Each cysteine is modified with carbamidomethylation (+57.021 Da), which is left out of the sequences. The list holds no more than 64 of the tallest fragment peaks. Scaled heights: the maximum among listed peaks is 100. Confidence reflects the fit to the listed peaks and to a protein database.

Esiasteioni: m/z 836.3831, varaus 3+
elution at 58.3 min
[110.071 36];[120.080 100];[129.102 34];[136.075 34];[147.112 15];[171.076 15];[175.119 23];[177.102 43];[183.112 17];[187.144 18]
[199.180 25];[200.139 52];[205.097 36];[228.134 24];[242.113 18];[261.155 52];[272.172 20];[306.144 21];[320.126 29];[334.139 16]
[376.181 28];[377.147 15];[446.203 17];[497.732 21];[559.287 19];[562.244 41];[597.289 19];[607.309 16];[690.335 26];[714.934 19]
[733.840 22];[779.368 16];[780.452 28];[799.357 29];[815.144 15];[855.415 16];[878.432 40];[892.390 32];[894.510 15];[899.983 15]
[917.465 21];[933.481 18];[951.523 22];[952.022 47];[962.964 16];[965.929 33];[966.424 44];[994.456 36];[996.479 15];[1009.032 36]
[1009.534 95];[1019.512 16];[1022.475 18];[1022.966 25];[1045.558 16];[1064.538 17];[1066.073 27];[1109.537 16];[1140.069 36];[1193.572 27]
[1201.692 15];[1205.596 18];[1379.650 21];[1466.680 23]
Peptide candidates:
1. GFTSALFGEMSGEEFNLKGEN(deam)GGK: very strong
Mods: deamidation on N21
Molecular formula: C109H163N27O39S
Theoretical neutral mass: 2506.1322 Da
Precursor mass error: -1.9 ppm
Share of listed intensity explained: 43%
Protein match: Jacalin-type lectin domain-containing protein (HID58_038433, A0ABQ8BR02)
Location: 531-554
Precursor neutral mass: 2506.127 Da
Order not shown by the fragments: G1-F2, S4-A5, G8-E9, G12-E13, N16-L17, G19-E20
Assigned peaks:
  120.080 immonium F
  129.102 y1-18
  147.112 y1
  177.102 a2
  205.097 b2
  261.155 y3
  306.144 b3
  334.139 int. FGE
  376.181 y4
  446.203 b5-18
  559.287 b6-18
  562.244 y6
  597.289 y11^2
  690.335 y7
  733.840 y14^2
  799.357 y15^2
  892.390 y17^2
  917.465 y9
  965.929 y18^2
  966.424 y18^2 iso1
  1022.475 y19^2
  1064.538 y10
  1193.572 y11
  1379.650 y13
  1466.680 y14

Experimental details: Sample details: organism: Brassica napus; material: rapeseed protein isolate; extract: alkaline extraction, acid precipitation, soluble at pH 7.2, ultrafiltration 3 kDa. Proteins were subjected to digestion with trypsin. Fragmentation: HCD; instrument: Orbitrap Exploris 480.